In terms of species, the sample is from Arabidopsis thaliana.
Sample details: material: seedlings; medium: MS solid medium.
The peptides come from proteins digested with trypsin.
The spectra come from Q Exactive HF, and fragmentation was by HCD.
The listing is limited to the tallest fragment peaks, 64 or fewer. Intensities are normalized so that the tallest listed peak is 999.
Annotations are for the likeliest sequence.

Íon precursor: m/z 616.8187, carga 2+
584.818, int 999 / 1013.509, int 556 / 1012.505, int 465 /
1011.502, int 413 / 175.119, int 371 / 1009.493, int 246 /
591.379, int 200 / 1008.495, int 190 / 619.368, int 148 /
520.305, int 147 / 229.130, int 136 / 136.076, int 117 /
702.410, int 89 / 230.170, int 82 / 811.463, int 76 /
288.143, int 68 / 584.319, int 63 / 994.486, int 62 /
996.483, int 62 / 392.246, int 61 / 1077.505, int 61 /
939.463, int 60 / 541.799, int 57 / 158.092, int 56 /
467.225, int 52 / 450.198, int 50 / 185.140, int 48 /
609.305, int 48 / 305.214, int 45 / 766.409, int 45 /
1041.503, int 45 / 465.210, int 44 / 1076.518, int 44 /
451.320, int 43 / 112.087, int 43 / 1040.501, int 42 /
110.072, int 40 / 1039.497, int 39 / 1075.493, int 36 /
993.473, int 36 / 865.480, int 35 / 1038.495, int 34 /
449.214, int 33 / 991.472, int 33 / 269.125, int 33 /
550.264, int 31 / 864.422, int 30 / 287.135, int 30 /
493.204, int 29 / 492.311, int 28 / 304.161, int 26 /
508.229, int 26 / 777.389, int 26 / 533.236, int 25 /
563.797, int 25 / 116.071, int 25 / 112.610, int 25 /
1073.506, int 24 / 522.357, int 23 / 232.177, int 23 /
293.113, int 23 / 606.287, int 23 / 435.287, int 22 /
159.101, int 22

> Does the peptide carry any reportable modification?
Yes, this peptide carries a TMTpro tag on the N-terminus and oxidation on M4.

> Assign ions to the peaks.
  175.119 y1 +R
  304.161 y2 +E
  467.225 y3 +Y
  392.246 b1 +[TMTpro]-S
  520.305 b2 +Q
  619.368 b3 +V
  766.409 b4 +M[Oxidation]
  158.092 y1-NH3
  287.135 y2-NH3
  449.214 y3-H2O
  450.198 y3-NH3
  550.264 y4-CH4SO
  777.389 y6-CH4SO
  702.410 b4-CH4SO
  865.480 b5-CH4SO
  1040.501 b6-H2O
  492.311 a2
  591.379 a3
  584.818 prec-CH4SO²⁺
  112.087 immonium R-NH3
  136.076 immonium Y
  305.214 tag ion
  1041.503 b6-H2O 13C

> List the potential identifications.
[TMTpro]-SQVM[Oxidation]YER (confidence 99%)

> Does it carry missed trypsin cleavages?
Zero missed sites.

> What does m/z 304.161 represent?
At m/z 304.161: y2, corresponding to the last 2 residues (ER), charge 1+.

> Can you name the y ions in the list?
y1, y2 and y3.

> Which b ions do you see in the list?
b1, b2, b3 and b4.